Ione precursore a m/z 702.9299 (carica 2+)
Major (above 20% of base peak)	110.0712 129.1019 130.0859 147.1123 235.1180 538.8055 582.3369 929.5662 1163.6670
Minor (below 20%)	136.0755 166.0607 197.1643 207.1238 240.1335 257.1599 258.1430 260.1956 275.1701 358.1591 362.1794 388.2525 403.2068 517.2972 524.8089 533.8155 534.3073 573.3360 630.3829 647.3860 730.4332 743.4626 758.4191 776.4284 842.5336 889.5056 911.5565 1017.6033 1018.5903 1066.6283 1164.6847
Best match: KLPHSVLLEIQK
Certainty: 0.99
Other possibilities: -
Calculated monoisotopic mass: 1403.8500 Da; Mass error: -3.4 ppm; Intensity explained: 75%; Measured neutral mass: 1403.845 Da
Annotated peaks:
m/z 110.0712: imm. H
m/z 129.1019: y1-H2O
m/z 130.0859: y1-NH3
m/z 147.1123: y1
m/z 207.1238: internal PH-CO
m/z 235.1180: internal PH
m/z 257.1599: y2-H2O
m/z 258.1430: y2-NH3
m/z 275.1701: y2
m/z 388.2525: y3
m/z 517.2972: y4
m/z 524.8089: y9-H2O 2+
m/z 533.8155: y9 2+
m/z 573.3360: y10-H2O 2+
m/z 582.3369: y10 2+
m/z 630.3829: y5
m/z 647.3860: internal PHSVLL
m/z 743.4626: y6
m/z 842.5336: y7
m/z 911.5565: y8-H2O
m/z 929.5662: y8
m/z 1017.6033: b9
m/z 1066.6283: y9
m/z 1163.6670: y10

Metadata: The sample analysed here came from Homo sapiens. The experiment used HCD for fragmentation.